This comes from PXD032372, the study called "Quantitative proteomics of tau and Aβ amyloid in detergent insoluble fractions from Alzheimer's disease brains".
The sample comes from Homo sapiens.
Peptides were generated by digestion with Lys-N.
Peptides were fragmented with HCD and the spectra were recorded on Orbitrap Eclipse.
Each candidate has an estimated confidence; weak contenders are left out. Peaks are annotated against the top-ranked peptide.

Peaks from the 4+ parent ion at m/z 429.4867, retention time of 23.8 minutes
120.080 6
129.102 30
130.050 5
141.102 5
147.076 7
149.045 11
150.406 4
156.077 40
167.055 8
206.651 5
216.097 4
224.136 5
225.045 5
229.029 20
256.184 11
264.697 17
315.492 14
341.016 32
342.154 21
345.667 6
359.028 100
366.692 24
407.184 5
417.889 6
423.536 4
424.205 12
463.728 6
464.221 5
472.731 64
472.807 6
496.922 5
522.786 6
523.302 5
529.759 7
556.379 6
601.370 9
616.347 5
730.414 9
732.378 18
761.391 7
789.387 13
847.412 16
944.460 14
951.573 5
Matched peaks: 156.077 [y_1], 732.378 [y_6], 366.692 [y_6²⁺], 847.412 [y_7], 424.205 [y_7²⁺], 944.460 [y_8], 472.731 [y_8²⁺], 315.492 [y_8³⁺], 529.759 [y_9²⁺], 129.102 [b_2²⁺], 556.379 [b_5], 463.728 [y_8-H2O²⁺], 464.221 [y_8-NH3²⁺], 216.097 [int. TN]
ID: KKVTVTNPDTGRYVH, 0.99
Formula: C75H123N23O23; Calculated mass: 1713.9162 Da; Precursor mass error: +0.9 ppm; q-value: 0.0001; Protein's organism: Homo sapiens; Observed mass: 1713.918 Da